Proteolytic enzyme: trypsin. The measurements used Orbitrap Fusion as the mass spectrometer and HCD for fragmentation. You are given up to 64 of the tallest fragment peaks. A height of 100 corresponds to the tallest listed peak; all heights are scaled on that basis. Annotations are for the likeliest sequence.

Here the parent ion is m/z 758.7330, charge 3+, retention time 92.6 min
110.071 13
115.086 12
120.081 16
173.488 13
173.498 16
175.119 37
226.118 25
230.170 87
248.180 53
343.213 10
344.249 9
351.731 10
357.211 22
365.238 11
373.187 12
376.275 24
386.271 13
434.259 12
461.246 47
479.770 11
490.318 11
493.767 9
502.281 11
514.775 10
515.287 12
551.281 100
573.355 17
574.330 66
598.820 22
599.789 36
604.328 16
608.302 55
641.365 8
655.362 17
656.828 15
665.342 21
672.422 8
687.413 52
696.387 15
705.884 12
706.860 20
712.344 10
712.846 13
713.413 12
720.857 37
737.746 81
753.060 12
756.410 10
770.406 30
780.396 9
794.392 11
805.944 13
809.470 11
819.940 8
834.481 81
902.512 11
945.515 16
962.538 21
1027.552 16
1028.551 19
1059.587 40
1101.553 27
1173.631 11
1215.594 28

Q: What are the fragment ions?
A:
551.281: b7^2
230.170: whole tag
834.481: y8
574.330: y6
608.302: b8^2
687.413: y7
461.246: y5
1059.587: y10
175.119: y1
720.857: b10^2
599.789: b8-NH3^2
1215.594: b8
1101.553: b7
226.118: internal PQ
357.211: b4^2
962.538: y9
945.515: y9-NH3
120.081: immonium F
696.387: b4-NH3
656.828: b9^2
712.846: b10-NH3^2 isotope
386.271: b1
373.187: internal PQF
753.060: precursor-NH3^3
713.413: b4
794.392: b11^2
1173.631: y11
809.470: b5-NH3
712.344: b10-NH3^2
493.767: b6^2

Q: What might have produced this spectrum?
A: [TMT6plex]-RPTEIC[Carbamidomethyl]DNPQFIIGGATR
Confidence in the match: very strong, 99%

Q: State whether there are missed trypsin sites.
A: Missed cleavages: none.

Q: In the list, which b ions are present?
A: b1, b4, b6, b7, b8, b9, b10 and b11.

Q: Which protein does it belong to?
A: Calpain-2 catalytic subunit (A0A8D1V4E1), residues 266 to 283; it is shared, with other genes numbering 8.

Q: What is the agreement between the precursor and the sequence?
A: theoretical_mz=758.7336; error=-0.8 ppm.